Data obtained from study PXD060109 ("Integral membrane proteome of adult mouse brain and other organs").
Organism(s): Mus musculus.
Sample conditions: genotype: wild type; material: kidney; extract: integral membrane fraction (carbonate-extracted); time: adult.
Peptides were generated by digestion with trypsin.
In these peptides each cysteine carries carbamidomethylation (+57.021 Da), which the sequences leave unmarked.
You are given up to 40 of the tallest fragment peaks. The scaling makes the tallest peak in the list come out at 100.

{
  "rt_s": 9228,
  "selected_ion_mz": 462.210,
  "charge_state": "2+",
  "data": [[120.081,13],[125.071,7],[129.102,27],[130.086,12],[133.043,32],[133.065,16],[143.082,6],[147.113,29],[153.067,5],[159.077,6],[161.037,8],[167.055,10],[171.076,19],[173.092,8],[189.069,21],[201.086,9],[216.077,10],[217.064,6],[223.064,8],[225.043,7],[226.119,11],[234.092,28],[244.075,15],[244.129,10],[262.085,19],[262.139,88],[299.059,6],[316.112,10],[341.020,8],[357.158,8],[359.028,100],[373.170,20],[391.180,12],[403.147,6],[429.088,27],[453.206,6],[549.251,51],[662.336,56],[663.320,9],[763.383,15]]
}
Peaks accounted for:
- 147.11: y1 +K
- 262.14: y2 +D
- 391.18: y3 +E
- 549.25: y5 +SA
- 662.34: y6 +L
- 763.38: y7 +T
- 262.09: b2 +CT
- 129.10: y1-H2O
- 130.09: y1-NH3
- 244.13: y2-H2O
- 373.17: y3-H2O
- 244.08: b2-H2O
- 357.16: b3-H2O
- 133.04: a1
- 234.09: a2
- 453.21: precursor-H2O^2+
- 159.08: internal SA
- 173.09: internal AE-CO
- 201.09: internal AE
- 316.11: internal AED
- 403.15: internal SAED
Best match: CTLSAEDK (prob. 99%)
PTMs: only the fixed ones; Formula: C36H62N10O16S; Calculated monoisotopic mass: 922.4066 Da; Backbone bonds with an ion: 6 of 7; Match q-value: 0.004; Measured neutral mass: 922.405 Da; Termini: one end was not made by the enzyme; Residues whose order the peaks leave open: S4-A5